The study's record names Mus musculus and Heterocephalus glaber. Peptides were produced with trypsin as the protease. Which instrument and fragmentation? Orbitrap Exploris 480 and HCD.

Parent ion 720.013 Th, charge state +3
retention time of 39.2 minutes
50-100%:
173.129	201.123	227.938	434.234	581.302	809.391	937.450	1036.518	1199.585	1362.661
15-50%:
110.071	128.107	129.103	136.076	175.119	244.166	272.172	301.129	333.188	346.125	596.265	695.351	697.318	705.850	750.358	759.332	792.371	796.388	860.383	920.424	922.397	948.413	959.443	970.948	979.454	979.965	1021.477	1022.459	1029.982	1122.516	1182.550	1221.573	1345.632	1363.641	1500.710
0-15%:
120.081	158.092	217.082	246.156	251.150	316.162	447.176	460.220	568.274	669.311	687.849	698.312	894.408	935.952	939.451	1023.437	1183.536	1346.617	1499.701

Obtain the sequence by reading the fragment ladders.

With a charge of 3+, the precursor at m/z 720.013 amounts to 2157.017 Da as a neutral molecule.

From the C-terminus, the y series, with water plus one proton (19.018) as its origin:
y1 175.119: +156.101 = R
y2 246.156: +71.037 = A
y3 333.188: +87.032 = S
y4 434.234: +101.046 = T
y5 581.302: +147.068 = F
y6 695.351: +114.049 = N
y7 809.391: +114.040 = N
y8 937.450: +128.059 = Q
y9 1036.518: +99.068 = V
y10 1199.585: +163.067 = Y
y11 1362.661: +163.076 = Y
y12 1499.701: +137.040 = H
Delta (MH+ - last y): 658.32 = a stretch of undetermined residues

b ladder from the N-terminus, baseline proton = 1.007:
b2 201.123: +200.116 = a gap that may be L/I + S, or T + V (this step gives no order)
b? 796.388: +595.265 = a stretch of undetermined residues
b? 959.443: +163.055 = Y
b? 1122.516: +163.073 = Y
b? 1221.573: +99.057 = V

b 201.123 plus y 1499.701 differs from the neutral mass plus two protons by 458.21 = a stretch of undetermined residues

What the steps support is (200.116 Da)(458.21 Da)HYYVQNNFTSAR; they leave the rest open.

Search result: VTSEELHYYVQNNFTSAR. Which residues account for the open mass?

VT weighs 200.116, for the gap of 200.116.
SEEL weighs 458.201, for the gap of 458.21.
Total: 2157.013 Da calculated, 2157.017 Da from the precursor.

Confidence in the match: 99%
Identified fragments:
a2	173.129
y7	809.391
y10	1199.585
y8	937.450
y11	1362.661
y4	434.234
y5	581.302
y9	1036.518
b2	201.123
imm H	110.071
y6	695.351
y8-17	920.424
b9	1122.516
imm Y	136.076
y1	175.119
y17-17(2+)	1021.477
y3	333.188
y12(2+)	750.358
y16(2+)	979.454
SEE internal	346.125
y10-17	1182.550
y11-17	1345.632
y16-17(2+)	970.948
b7	796.388
b8	959.443
y12 13C	1500.710
y17(2+)	1029.982
HY internal	301.129
b16-17(2+)	948.413
b10	1221.573
y7-17	792.371
TSEE internal	447.176
y12	1499.701
imm F	120.081
SE internal	217.082
y8-18(2+)	460.220
y1-17	158.092
y3-17	316.162
y2	246.156
LH internal	251.150
y15(2+)	935.952